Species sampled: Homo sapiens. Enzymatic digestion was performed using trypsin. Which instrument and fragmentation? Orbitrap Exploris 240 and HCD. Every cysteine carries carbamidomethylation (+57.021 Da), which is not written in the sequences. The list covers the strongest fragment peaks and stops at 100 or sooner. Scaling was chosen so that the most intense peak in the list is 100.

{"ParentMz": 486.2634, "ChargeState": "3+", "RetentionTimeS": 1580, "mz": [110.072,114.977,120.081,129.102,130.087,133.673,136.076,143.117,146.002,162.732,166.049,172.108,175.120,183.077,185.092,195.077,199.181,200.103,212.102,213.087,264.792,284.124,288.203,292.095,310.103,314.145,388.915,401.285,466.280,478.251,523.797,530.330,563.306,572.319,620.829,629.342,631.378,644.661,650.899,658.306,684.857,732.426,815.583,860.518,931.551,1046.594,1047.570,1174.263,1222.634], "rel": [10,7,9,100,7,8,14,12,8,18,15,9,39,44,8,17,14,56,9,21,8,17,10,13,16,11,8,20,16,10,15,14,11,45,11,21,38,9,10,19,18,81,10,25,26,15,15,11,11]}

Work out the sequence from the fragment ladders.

In neutral form, the 3+ precursor at m/z 486.2634 has a mass of 1455.768 Da.

Beginning at water plus a proton (19.018), read the y ions from the C-terminus:
y1 175.120: +156.102 = R
y2 288.203: +113.083 = L/I
y3 401.285: +113.082 = L/I
y4 530.330: +129.045 = E
y5 631.378: +101.048 = T
y6 732.426: +101.048 = T
y7 860.518: +128.092 = K
y8 931.551: +71.033 = A
y9 1046.594: +115.043 = D
Taking the last y ion from MH+ leaves 410.18 = an unresolved gap

b ladder, read from the N-terminal end, beginning with a proton (1.007):
b2 200.103: +199.096 = a gap that could be A + Q
b3 314.145: +114.042 = N

Across the two ladders, b 314.145 to the complement of y 1046.594: 97.04 = P

These steps get as far as <199.096>NPDAKTTELLR, leaving the gaps open. Leu and Ile weigh the same, so both are written L.

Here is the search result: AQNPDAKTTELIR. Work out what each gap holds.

199.096 Da is AQ, whose residues add up to 199.096.
Its calculated mass is 1455.768 Da, and the precursor gives 1455.768.

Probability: 0.99
Annotated peaks: 172.108 a2, 175.120 y1, 183.077 b2-NH3, 185.092 int PD-CO, 200.103 b2, 212.102 int NP, 213.087 int PD, 284.124 int PDA, 288.203 y2, 314.145 b3, 401.285 y3, 466.280 y8++, 523.797 y9++, 530.330 y4, 572.319 y10++, 620.829 y11-NH3++, 629.342 y11++, 631.378 y5, 684.857 y12-NH3++, 732.426 y6, 860.518 y7, 931.551 y8, 1046.594 y9